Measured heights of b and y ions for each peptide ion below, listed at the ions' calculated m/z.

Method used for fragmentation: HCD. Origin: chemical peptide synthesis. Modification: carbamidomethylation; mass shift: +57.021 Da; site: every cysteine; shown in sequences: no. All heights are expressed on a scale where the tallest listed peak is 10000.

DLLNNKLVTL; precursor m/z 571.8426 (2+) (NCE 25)
[132.10, 1566] y1;
[229.12, 3354] b2;
[233.15, 10000] y2;
[332.22, 385] y3;
[342.20, 958] b3;
[349.70, 44] b6(2+);
[401.25, 33] y7(2+);
[406.24, 311] b7(2+);
[445.30, 78] y4;
[455.77, 439] b8(2+);
[456.25, 245] b4;
[457.79, 1277] y8(2+);
[506.30, 1555] b9(2+);
[514.33, 63] y9(2+);
[570.29, 195] b5;
[573.40, 230] y5;
[687.44, 484] y6;
[698.38, 282] b6;
[801.48, 1824] y7;
[811.47, 1268] b7;
[910.54, 4609] b8;
[914.57, 1107] y8;
[1011.58, 817] b9

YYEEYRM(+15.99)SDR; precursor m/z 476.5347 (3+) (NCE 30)
[175.12, 2637] y1;
[327.13, 652] b2;
[340.66, 109] y5(2+);
[377.18, 289] y3;
[422.19, 2229] y6(2+);
[486.71, 1829] y7(2+);
[524.21, 250] y4;
[551.24, 10000] y8(2+);
[632.77, 9507] y9(2+)

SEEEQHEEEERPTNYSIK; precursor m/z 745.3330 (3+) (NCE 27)
[147.11, 6719] y1;
[217.08, 6567] b2;
[346.12, 4009] b3;
[475.17, 3467] b4;
[554.29, 5225] y9(2+);
[603.23, 2025] b5;
[618.81, 2213] y10(2+);
[683.34, 3765] y11(2+);
[747.86, 4595] y12(2+);
[816.39, 10000] y13(2+);
[862.85, 4126] b14(2+);
[880.42, 5381] y14(2+);
[944.39, 3267] b15(2+);
[944.94, 8506] y15(2+);
[987.90, 7026] b16(2+);
[1009.46, 8569] y16(2+);
[1044.44, 5635] b17(2+)

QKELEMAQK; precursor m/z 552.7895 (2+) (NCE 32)
[147.11, 6050] y1;
[257.16, 2118] b2;
[275.17, 2791] y2;
[346.21, 3623] y3;
[386.20, 1278] b3;
[477.25, 4834] y4;
[488.76, 2561] y8(2+);
[499.29, 1418] b4;
[606.29, 5581] y5;
[719.38, 5654] y6;
[830.41, 2030] b7;
[848.42, 10000] y7;
[958.47, 612] b8;
[976.51, 573] y8

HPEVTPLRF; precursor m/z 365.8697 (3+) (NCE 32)
[166.09, 4993] y1;
[235.12, 5059] b2;
[322.19, 2021] y2;
[364.16, 4495] b3;
[435.27, 2485] y3;
[463.23, 4651] b4;
[532.32, 10000] y4

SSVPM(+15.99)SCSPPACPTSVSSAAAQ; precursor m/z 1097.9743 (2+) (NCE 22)
[147.08, 3337] y1;
[218.11, 4578] y2;
[289.15, 2046] y3;
[534.25, 4490] y6;
[765.29, 2448] b7;
[852.32, 7539] b8;
[918.45, 6025] y10;
[1078.48, 4663] y11;
[1117.47, 4446] b11;
[1277.50, 7510] b12;
[1343.63, 10000] y14;
[1430.66, 2042] y15;
[1475.60, 1803] b14;
[1977.84, 2136] b20

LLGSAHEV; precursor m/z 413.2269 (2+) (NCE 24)
[118.09, 29] y1;
[227.18, 2209] b2;
[247.13, 17] y2;
[284.20, 121] b3;
[290.17, 18] b6(2+);
[300.14, 33] y6(2+);
[356.68, 331] y7(2+);
[384.19, 514] y3;
[455.22, 243] y4;
[542.26, 299] y5;
[579.32, 43] b6;
[599.28, 10000] y6;
[712.36, 2207] y7